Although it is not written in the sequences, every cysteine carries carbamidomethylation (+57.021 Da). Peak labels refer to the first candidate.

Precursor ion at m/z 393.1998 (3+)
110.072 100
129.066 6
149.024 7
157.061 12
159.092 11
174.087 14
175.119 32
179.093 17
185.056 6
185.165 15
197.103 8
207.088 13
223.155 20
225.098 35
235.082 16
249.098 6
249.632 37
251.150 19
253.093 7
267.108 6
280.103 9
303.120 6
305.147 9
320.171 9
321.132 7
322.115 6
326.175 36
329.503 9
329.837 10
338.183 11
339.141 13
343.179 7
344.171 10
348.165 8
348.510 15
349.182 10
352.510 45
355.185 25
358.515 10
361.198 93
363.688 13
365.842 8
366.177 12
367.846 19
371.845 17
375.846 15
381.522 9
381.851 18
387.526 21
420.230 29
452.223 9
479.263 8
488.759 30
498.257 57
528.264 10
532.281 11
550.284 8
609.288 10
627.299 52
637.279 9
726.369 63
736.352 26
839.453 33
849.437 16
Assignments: 175.119 = y1 | 361.198 = y2 | 498.257 = y3 | 249.632 = y3^2+ | 627.299 = y4 | 726.369 = y5 | 363.688 = y5^2+ | 839.453 = y6 | 420.230 = y6^2+ | 488.759 = y7^2+ | 326.175 = y7^3+ | 532.281 = y8^2+ | 355.185 = y8^3+ | 339.141 = b3 | 452.223 = b4 | 344.171 = y2-NH3 | 609.288 = y4-H2O | 305.147 = y4-H2O^2+ | 185.056 = b2-NH3 | 321.132 = b3-H2O | 322.115 = b3-NH3 | 174.087 = a2 | 387.526 = parent-NH3^3+ | 197.103 = internal-SH-CO | 207.088 = internal-SH-H2O | 223.155 = internal-HL-CO | 225.098 = internal-SH | 249.098 = internal-EH-H2O | 251.150 = internal-HL | 267.108 = internal-EH | 320.171 = internal-SHL-H2O | 338.183 = internal-SHL | 348.165 = internal-VEH-H2O | 366.177 = internal-VEH | 479.263 = internal-HLVE | 110.072 = imm. H | 159.092 = imm. W
Proposed peptides:
1) NSHLVEHWR (confident)
Mods: none
Elemental formula: C52H76N18O14
Error: -1.1 ppm
Matched intensity: 71%
Bonds covered: 8 of 8
Source protein: Zinc finger protein 610 (ZNF610, Q8N9Z0)
Position in protein: 244-252
Measured neutral mass: 1176.578 Da
Residues whose order the peaks leave open: none

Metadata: Organism of origin: Homo sapiens. Enzyme: trypsin. How were the ions fragmented? By HCD.